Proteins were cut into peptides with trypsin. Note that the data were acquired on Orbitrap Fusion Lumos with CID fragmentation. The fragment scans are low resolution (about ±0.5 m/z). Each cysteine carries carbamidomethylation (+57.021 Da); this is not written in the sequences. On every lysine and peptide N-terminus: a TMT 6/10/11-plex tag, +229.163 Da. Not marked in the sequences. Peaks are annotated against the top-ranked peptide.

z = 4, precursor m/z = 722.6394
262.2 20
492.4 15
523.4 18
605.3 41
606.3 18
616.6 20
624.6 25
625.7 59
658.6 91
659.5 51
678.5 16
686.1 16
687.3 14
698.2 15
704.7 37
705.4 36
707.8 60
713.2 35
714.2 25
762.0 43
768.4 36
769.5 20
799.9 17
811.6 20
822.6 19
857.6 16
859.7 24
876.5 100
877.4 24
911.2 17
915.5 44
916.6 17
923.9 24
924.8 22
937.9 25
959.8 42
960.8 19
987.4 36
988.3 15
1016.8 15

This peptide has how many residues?
Length: 23 residues.

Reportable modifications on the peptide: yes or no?
No, there is none to report.

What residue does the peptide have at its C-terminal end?
R, arginine.

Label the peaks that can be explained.
mz,ion
262.2,y2
492.4,y4
605.3,y5
606.3,y5 13C
616.6,y15³⁺
625.7,b15³⁺
658.6,b16³⁺ or b4
707.8,b17³⁺
713.2,y12²⁺
762.0,b18³⁺
768.4,y6
857.6,b6
859.7,y14²⁺
876.5,b21³⁺
915.5,y7
916.6,y7 13C
923.9,y15²⁺
937.9,b15²⁺
959.8,y16²⁺
987.4,b16²⁺

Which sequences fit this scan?
MPLSQAIAEHRPSLLVFYLDDSR
Confidence: 99%
Close rivals: none

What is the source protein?
Thioredoxin domain-containing protein (Synpcc7942_2539, Q31K50), residues 52 to 74 (shared; other genes: 1).

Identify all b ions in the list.
b6, b15, b16, b17, b18 and b21.